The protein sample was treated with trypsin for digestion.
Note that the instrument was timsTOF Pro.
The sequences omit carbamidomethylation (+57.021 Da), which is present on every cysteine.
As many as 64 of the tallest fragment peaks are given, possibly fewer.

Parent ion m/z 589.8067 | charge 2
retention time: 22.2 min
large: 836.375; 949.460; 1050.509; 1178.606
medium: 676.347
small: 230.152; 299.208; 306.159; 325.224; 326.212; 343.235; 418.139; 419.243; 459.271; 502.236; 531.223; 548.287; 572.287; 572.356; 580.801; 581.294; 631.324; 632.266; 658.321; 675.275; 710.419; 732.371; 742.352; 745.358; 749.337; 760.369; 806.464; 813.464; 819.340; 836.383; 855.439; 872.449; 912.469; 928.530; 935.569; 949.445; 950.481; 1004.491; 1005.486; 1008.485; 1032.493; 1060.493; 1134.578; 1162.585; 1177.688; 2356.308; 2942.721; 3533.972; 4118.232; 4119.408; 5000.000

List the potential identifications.
KTLCQEIMR
Confidence in the match: almost certain, 99%

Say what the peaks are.
mz,ion
306.159,y(2)
419.243,y(3)
548.287,y(4)
676.347,y(5)
836.375,y(6)
949.460,y(7)
1050.509,y(8)
230.152,b(2)
343.235,b(3)
631.324,b(5)
760.369,b(6)
1004.491,b(8)
1032.493,y(8)-H2O
325.224,b(3)-H2O
326.212,b(3)-NH3
742.352,b(6)-H2O
855.439,b(7)-H2O
732.371,a(6)
580.801,prec-H2O^2
581.294,prec-NH3^2
1178.606,prec
418.139,int. CQE
502.236,int. QEIM
531.223,int. LCQE
1005.486,b(8) isotope

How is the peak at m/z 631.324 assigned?
The peak at m/z 631.324 comes from b(5), that is, the first 5 residues (KTLCQ), charge 1+.